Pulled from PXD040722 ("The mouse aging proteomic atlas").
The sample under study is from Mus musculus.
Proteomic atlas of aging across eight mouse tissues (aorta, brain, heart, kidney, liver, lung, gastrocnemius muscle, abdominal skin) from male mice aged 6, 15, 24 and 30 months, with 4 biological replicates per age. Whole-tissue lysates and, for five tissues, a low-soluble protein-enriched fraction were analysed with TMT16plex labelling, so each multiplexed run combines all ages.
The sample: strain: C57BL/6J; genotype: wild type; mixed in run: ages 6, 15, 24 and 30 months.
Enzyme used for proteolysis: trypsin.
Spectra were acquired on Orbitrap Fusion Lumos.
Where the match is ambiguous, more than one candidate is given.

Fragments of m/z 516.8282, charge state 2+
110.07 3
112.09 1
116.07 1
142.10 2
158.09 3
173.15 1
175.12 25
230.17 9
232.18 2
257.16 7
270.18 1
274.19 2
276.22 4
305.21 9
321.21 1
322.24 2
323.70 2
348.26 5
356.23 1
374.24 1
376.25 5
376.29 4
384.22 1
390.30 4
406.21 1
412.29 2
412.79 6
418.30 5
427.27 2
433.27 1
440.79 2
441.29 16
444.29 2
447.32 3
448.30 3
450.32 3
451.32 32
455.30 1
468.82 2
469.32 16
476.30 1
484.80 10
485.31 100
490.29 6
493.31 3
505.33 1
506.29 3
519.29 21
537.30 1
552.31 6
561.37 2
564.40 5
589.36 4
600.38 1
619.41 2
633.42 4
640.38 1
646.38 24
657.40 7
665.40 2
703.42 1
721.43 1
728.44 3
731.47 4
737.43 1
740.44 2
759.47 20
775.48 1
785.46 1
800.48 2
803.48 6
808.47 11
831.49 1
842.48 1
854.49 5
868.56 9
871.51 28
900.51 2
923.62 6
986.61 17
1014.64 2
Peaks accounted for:
ion	m/z
y1 +R	175.12
y2 +V	274.19
y4 +GL	444.29
y6 +GV	600.38
y7 +G	657.40
b1 +(tmtpro)-A	376.25
b2 +G	433.27
b3 +G	490.29
b4 +V	589.36
b5 +G	646.38
b6 +L	759.47
y1-NH3	158.09
y2-NH3	257.16
y4-NH3	427.27
y7-NH3	640.38
a1	348.26
a4	561.37
a6	731.47
int(VGL)	270.18
imm R-NH3	112.09
intact tag	305.21
Candidate peptides:
1) (tmtpro)-AGGVGLVR | almost certain, 99%
Elemental formula: C39[13C]7H82N12[15N]2O12 | Calculated mass: 1031.6412 Da | Mass error: +0.6 ppm | Intensity explained: 25% | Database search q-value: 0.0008 | Protein match: UPF0598 protein C8orf82 homolog (Q8VE95) | Protein positions: 164-171 | Species: Mus musculus | Order taken from the database: none